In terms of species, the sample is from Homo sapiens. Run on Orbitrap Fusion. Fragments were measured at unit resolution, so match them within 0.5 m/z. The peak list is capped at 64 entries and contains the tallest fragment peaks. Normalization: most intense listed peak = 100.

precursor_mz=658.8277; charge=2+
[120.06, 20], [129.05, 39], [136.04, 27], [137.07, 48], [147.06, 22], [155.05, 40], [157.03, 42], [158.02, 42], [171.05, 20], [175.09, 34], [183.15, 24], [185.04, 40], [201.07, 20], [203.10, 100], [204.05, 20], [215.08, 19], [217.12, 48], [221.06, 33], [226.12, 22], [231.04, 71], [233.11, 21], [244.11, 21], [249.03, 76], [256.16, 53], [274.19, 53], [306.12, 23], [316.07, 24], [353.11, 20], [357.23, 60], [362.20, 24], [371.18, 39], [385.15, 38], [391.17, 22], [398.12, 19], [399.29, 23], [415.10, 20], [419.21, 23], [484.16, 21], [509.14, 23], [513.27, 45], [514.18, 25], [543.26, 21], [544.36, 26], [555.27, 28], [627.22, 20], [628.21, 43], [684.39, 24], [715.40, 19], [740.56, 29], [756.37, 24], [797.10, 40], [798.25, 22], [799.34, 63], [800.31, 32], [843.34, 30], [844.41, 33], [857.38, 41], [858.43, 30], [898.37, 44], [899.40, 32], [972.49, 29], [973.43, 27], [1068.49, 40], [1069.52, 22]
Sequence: M(+15.99)TGLVDEAIDTK(+8.01) (99%)
Mods: oxidation on M1 and a heavy SILAC label on K12; Elemental formula: C48[13C]6H93N11[15N]2O22S; Mass error: -0.9 ppm; Cleavages seen: 10 of 11; Protein match: Vinculin (VCL, P18206); Location: 709-720; Taxon: Homo sapiens
Annotation: 120.06 = a1; 137.07 = y1-H2O; 155.05 = y1; 221.06 = a2; 231.04 = b2-H2O; 249.03 = b2; 256.16 = y2; 306.12 = b3; 353.11 = y3-H2O; 371.18 = y3; 391.17 = a4; 419.21 = b4; 484.16 = y4; 555.27 = y5; 684.39 = y6; 799.34 = y7; 800.31 = y7 M+1; 898.37 = y8; 899.40 = y8 M+1; 1068.49 = y10; 1069.52 = y10 M+1